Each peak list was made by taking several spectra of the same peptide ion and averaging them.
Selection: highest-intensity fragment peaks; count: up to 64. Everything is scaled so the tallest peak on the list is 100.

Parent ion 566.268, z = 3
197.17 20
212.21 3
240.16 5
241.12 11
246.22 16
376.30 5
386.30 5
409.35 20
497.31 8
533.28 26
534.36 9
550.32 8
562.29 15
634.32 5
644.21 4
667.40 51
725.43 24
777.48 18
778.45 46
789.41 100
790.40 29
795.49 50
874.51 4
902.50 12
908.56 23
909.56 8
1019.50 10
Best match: HM[+15.9949]EFVEIQEEYVK
Probability: 0.90
Modified residues: oxidation on M2; Residues whose order the peaks leave open: H1-E6, V12-K13
Fragment ions: 246.22 (y2), 409.35 (y3), 533.28 (a4), 667.40 (y5), 777.48 (y6-H2O), 778.45 (y6-NH3), 789.41 (b6), 790.40 (b6 13C), 795.49 (y6), 874.51 (a7), 902.50 (b7), 908.56 (y7), 909.56 (y7 13C)

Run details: The sample was prepared from Zea mays. Note that fragmentation was by HCD. Fragment m/z values are accurate only to about 0.5.